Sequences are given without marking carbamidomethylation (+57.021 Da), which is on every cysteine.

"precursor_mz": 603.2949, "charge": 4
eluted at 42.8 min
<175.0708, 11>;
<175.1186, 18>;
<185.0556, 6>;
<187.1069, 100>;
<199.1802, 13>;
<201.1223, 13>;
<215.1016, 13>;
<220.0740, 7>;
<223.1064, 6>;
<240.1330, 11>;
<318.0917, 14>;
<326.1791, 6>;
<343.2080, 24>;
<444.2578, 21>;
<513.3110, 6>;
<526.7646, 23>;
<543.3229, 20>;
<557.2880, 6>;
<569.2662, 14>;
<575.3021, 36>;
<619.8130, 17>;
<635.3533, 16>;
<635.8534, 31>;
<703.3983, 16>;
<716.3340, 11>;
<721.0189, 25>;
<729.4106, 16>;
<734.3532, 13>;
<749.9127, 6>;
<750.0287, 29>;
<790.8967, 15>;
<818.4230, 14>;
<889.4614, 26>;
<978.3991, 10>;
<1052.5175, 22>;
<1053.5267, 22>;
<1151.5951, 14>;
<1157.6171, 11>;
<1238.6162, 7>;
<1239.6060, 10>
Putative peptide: DVNDEKNWGLSVYADKPETTK picked at isotope +1 [85%]
Modified residues: none | Calculated mass: 2408.1496 Da | Protein match: Alpha-1-acid glycoprotein 1 (ORM1, P02763) | Measured neutral mass: 2409.150 Da (M+1 peak) | Residues whose order the peaks leave open: D1-V2, N3-L10, P17-K21
Matched peaks: 187.1069 = a2, 201.1223 = int. LS, 215.1016 = b2, 526.7646 = y9++, 557.2880 = y5-H2O, 575.3021 = y5, 619.8130 = y11++, 703.3983 = y6, 818.4230 = y7, 889.4614 = y8, 1052.5175 = y9, 1053.5267 = y9 13C, 1151.5951 = y10, 1238.6162 = y11

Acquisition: The sample under study is from Homo sapiens. Conditions of this sample: material: urine; method: MStern blot, Q Exactive, 75 min gradient, DDA. The fragmentation method was HCD.